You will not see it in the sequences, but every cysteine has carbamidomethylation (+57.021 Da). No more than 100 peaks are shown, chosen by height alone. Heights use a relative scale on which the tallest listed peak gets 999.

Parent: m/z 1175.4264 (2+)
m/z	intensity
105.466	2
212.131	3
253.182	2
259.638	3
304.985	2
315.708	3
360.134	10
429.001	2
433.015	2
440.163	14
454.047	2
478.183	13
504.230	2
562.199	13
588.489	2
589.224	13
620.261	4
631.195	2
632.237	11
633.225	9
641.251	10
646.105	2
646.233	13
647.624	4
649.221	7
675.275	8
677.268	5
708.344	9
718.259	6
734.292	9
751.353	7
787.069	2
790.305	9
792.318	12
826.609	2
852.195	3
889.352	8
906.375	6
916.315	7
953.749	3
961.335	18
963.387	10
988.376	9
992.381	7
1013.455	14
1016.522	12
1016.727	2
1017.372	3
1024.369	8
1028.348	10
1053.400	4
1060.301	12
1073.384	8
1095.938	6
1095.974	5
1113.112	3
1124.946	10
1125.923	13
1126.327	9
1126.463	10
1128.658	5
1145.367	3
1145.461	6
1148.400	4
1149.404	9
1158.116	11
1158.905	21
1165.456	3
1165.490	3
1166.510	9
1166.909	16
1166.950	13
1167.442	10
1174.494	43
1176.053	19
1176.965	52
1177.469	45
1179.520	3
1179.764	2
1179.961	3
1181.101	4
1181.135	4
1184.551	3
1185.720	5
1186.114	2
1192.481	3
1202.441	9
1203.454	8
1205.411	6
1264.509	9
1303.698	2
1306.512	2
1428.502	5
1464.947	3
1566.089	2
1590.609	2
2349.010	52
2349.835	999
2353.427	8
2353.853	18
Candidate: NMGGPYGGGNY(+79.97)GPGGSGGSGGY(+79.97)GGR
Match confidence: unlikely
Other possibilities: NMGGPY(+79.97)GGGNYGPGGSGGSGGY(+79.97)GGR (unlikely); NMGGPYGGGNYGPGGS(+79.97)GGSGGY(+79.97)GGR (unlikely); NMGGPYGGGNYGPGGSGGS(+79.97)GGY(+79.97)GGR (unlikely)
Positional isomers that this scan does not fully resolve.
Assignments (top candidate): 2349.84 [precursor], 1166.91 [precursor-NH3++], 440.16 [b5-NH3], 589.22 [y5], 646.23 [y6], 360.13 [b4], 1202.44 [y14], 734.29 [b8], 1203.45 [y14 isotope], 1024.37 [y22++], 916.32 [y10-H2O], 1205.41 [b12], 677.27 [b7], 620.26 [b6], 1148.40 [b11]

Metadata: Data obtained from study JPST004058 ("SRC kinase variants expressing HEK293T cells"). Sample source (organism): Homo sapiens. Conditions of this sample: strain: HEK293T; material: cell lysate; extract: TiO2 phosphopeptide enrichment. Peptides were generated by digestion with trypsin.